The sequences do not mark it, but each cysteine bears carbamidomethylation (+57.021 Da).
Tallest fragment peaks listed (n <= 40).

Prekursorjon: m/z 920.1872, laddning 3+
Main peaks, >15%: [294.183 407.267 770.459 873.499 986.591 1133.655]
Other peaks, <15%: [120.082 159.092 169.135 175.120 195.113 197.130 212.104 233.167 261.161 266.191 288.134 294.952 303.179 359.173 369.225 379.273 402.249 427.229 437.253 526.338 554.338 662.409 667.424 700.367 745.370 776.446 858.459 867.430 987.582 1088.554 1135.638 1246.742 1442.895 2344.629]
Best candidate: WSFAVATITEIPPVIFLPNFLVQR, fairly confident
Matched intensity: 85%
Cleavages seen: 10 of 23
Stretches of unproven order: W1-I11, P12-V14, F20-L21
Identified fragments: imm(F) 120.082, imm(W) 159.092, int(PV-CO) 169.135, y1 175.120, int(PP) 195.113, int(PV) 197.130, int(PN) 212.104, int(IF-CO) 233.167, int(IF) 261.161, int(PPV) 294.183, y2 303.179, int(PNF) 359.173, y3 402.249, int(IPPV) 407.267, y7(2+) 437.253, int(PPVIF) 554.338, y5 662.409, int(PPVIFL) 667.424, b7-H2O 745.370, y13(2+) 770.459, y6 776.446, b8-H2O 858.459, y7 873.499, y8 986.591, b10-H2O 1088.554, y9 1133.655, y10 1246.742

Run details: Biological source: Homo sapiens. Protease: trypsin. Ion dissociation was performed by HCD.